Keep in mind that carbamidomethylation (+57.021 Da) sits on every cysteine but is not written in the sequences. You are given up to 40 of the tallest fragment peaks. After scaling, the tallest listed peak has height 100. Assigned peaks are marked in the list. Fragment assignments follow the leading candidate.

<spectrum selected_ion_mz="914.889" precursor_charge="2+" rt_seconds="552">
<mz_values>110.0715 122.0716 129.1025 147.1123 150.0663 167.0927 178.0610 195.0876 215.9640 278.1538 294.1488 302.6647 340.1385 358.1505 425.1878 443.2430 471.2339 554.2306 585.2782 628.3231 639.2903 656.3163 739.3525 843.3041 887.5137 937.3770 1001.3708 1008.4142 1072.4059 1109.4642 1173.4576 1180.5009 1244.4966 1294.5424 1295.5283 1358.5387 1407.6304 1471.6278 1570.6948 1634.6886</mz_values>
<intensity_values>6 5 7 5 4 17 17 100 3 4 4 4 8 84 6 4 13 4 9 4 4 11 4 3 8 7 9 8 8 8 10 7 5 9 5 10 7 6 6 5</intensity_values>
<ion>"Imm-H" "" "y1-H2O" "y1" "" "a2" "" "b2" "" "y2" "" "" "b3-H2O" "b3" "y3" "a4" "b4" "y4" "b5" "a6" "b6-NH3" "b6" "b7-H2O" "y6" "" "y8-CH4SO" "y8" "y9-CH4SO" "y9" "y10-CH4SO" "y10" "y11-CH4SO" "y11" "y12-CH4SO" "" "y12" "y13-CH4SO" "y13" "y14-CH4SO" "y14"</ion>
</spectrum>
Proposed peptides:
1) GHYLNATAGTCEEM[Oxidation]MK	0.50
2) GHYLNATAGTCEEMM[Oxidation]K	0.50
Observed mass: 1827.763 Da

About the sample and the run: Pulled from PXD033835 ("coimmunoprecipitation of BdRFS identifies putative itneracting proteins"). Species sampled: Brachypodium distachyon. Recorded for this sample: material: leaf; health: healthy; extract: co-immunoprecipitation eluate, in-gel trypsin digest. Cleaved with trypsin. Mass spectrometer Q Exactive HF, fragmentation HCD.